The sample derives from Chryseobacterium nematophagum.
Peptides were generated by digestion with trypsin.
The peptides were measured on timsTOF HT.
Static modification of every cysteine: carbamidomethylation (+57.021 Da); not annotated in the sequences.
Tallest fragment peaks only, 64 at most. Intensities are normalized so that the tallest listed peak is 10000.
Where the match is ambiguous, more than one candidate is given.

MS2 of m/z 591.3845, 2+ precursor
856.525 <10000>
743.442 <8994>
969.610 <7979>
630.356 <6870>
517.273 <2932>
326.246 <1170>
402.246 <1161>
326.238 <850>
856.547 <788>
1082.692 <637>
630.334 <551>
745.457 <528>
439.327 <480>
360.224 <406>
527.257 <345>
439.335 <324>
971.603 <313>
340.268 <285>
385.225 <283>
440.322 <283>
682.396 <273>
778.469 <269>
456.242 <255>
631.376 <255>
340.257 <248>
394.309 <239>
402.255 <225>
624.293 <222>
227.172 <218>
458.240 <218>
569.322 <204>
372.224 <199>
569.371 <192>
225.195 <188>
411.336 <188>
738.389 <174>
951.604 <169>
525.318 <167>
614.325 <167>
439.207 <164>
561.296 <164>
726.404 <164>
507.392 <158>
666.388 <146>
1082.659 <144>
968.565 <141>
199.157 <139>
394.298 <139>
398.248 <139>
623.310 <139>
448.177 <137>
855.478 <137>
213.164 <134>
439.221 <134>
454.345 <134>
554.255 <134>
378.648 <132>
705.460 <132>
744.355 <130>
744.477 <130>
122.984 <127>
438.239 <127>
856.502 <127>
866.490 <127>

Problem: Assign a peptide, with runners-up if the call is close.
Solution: VLLLLIDNLR
Confidence: very high

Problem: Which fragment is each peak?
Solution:
b3: 326.246
internal LLL: 340.257
y6 2+: 372.224
y3: 402.246
a4: 411.336
b4: 439.327
internal LIDN: 456.242
y4: 517.273
y5: 630.356
y6: 743.442
y7: 856.525
y8-H2O: 951.604
y8: 969.610
y9: 1082.692

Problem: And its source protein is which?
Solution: PglZ domain-containing protein (D1632_06725, A0A3M7LCT1), residues 227 to 236 (shared; other genes: 1).

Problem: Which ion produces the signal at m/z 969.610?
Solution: m/z 969.610 is assigned as y8, that is, the last 8 residues (LLLIDNLR), charge 1+.

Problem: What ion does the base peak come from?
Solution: The signal at m/z 856.525 corresponds to y7, namely the last 7 residues (LLIDNLR), charge 1+.

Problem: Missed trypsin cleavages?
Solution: No missed cleavages.